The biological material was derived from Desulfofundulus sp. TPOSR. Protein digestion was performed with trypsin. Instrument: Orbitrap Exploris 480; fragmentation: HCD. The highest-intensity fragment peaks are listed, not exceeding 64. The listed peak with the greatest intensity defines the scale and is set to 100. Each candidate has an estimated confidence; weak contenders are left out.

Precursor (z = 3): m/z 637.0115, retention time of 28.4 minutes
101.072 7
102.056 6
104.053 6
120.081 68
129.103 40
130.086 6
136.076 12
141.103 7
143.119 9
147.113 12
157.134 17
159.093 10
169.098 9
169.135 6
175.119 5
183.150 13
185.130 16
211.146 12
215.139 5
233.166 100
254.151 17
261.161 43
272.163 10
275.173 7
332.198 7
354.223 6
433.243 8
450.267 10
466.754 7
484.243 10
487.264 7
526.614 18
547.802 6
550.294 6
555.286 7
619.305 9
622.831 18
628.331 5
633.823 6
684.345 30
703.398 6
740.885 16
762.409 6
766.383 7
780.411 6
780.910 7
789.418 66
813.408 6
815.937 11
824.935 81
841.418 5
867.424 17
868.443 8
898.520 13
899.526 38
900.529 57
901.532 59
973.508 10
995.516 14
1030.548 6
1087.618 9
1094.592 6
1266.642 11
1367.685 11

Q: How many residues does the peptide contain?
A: Its length is 18 residues.

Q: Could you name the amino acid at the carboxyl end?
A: Lysine, K.

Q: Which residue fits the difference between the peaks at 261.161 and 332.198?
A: A residue mass of 71.037, that of alanine (A), matches the observed gap of 71.037.

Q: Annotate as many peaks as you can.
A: 147.113: y1; 275.173: y2; 433.243: y4; 619.305: y6; 766.383: y7; 867.424: y8; 995.516: y9; 1094.592: y10; 547.802: y10^2+; 1266.642: y12; 633.823: y12^2+; 1367.685: y13; 684.345: y13^2+; 740.885: y14^2+; 789.418: y15^2+; 526.614: y15^3+; 824.935: y16^2+; 550.294: y16^3+; 261.161: b2; 332.198: b3; 129.103: y1-H2O; 130.086: y1-NH3; 780.411: y15-H2O^2+; 780.910: y15-NH3^2+; 815.937: y16-H2O^2+; 233.166: a2; 141.103: internal AP-CO; 157.134: internal IA-CO; 169.098: internal AP; 183.150: internal PL-CO; 185.130: internal IA; 211.146: internal PL; 215.139: internal LT; 254.151: internal LTG-H2O; 272.163: internal LTG; 484.243: internal PLTGD; 101.072: immonium Q; 102.056: immonium E; 120.081: immonium F

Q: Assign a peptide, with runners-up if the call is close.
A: {"FIAPLTGDVKTFGESAQK": "firm"}